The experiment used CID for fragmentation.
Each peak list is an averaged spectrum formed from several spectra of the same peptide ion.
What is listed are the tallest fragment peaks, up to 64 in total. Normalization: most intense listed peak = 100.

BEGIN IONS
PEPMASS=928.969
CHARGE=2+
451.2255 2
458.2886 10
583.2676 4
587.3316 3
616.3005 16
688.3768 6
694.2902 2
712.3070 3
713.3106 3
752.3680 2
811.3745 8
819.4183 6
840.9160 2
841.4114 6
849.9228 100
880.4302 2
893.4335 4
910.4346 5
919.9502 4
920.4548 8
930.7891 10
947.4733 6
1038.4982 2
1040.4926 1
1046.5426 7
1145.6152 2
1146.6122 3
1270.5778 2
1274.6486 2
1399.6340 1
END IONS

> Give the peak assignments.
458.2886: y4 | 583.2676: b6 | 587.3316: y5 | 688.3768: y6 | 694.2902: b7-H2O | 712.3070: b7 | 811.3745: b8 | 819.4183: y7 | 840.9160: y15-H2O++ | 841.4114: y15-NH3++ | 849.9228: y15++ | 893.4335: y16++ | 910.4346: b9 | 919.9502: prec-H2O++ | 920.4548: prec-NH3++ | 947.4733: y8 | 1038.4982: b10 | 1046.5426: y9 | 1145.6152: y10 | 1270.5778: b12 | 1274.6486: y11 | 1399.6340: b13

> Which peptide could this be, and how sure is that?
ASPPTEEVVQMTEPLTK
Match probability: 99%

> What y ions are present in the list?
y4, y5, y6, y7, y8, y9, y10, y11, y15 and y16.